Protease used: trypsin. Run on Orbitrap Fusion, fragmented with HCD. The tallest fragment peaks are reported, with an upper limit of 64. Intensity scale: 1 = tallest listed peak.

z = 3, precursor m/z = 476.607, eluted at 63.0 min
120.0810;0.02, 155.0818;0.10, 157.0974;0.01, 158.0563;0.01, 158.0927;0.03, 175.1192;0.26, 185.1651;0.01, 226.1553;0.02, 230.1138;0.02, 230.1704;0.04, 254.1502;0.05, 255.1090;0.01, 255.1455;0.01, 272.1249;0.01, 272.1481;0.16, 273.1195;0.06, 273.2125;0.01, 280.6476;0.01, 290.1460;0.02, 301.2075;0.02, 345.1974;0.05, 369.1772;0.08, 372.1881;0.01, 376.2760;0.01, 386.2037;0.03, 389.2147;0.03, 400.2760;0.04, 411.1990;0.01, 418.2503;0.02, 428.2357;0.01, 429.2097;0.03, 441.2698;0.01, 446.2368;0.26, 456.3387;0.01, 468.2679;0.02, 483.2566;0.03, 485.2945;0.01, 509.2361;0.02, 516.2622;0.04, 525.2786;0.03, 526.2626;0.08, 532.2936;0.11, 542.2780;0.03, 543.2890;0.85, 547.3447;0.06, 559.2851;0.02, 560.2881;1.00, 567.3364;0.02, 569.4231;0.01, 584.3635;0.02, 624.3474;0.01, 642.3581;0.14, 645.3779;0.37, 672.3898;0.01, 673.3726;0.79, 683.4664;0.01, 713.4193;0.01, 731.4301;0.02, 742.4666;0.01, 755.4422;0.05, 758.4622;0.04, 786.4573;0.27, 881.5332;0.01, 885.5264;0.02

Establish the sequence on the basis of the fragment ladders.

The neutral mass calculated from the precursor m/z 476.607 and charge 3+ is 1426.799 Da.

y-ion ladder, read starting at the C-terminus, from H2O plus a proton (19.018):
y1 175.1192: +156.1014 = R
y2 290.1460: +115.0268 = D
y3 389.2147: +99.0687 = V
y5 543.2890: +154.0743 = a mass that would fit G + P
y6 642.3581: +99.0691 = V
y7 755.4422: +113.0841 = L/I
Going from the last y ion to the whole peptide (MH+): 672.36 = residues not identified by this step

Stepping through the b ions from the N-terminus, beginning from a proton (1.007):
b1 345.1974: +344.1901 = D with the terminal +229.16
b3 560.2881: +215.0907 = a mass that would fit N + T, or Q + S
b4 673.3726: +113.0845 = L/I
b5 786.4573: +113.0847 = L/I
b6 885.5264: +99.0691 = V

Putting the steps together: [+229.1629]-D[gap 215.0907]LLV[gap 154.0743]VDR. This is not a full sequence. I and L are not distinguished.

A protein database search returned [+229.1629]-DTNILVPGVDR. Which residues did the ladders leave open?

TN weighs 215.091, for the gap of 215.0907.
PG weighs 154.074, for the gap of 154.0743.
Whole peptide: calculated 1426.798 Da, measured 1426.799.

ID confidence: confident, 99%
Peak annotations:
155.0818 internal-PG
157.0974 internal-GV
158.0927 y(1)-NH3
175.1192 y(1)
230.1704 cleaved tag
254.1502 internal-VPG
272.1249 internal-GVD
272.1481 y(5)^2
273.1195 y(2)-NH3
290.1460 y(2)
345.1974 b(1)
369.1772 internal-PGVD
372.1881 y(3)-NH3
389.2147 y(3)
418.2503 a(2)
428.2357 b(2)-H2O
429.2097 y(4)-NH3
525.2786 y(5)-H2O
526.2626 y(5)-NH3
532.2936 a(3)
542.2780 b(3)-H2O
543.2890 y(5)
560.2881 b(3)
624.3474 y(6)-H2O
642.3581 y(6)
645.3779 a(4)
673.3726 b(4)
755.4422 y(7)
758.4622 a(5)
786.4573 b(5)
885.5264 b(6)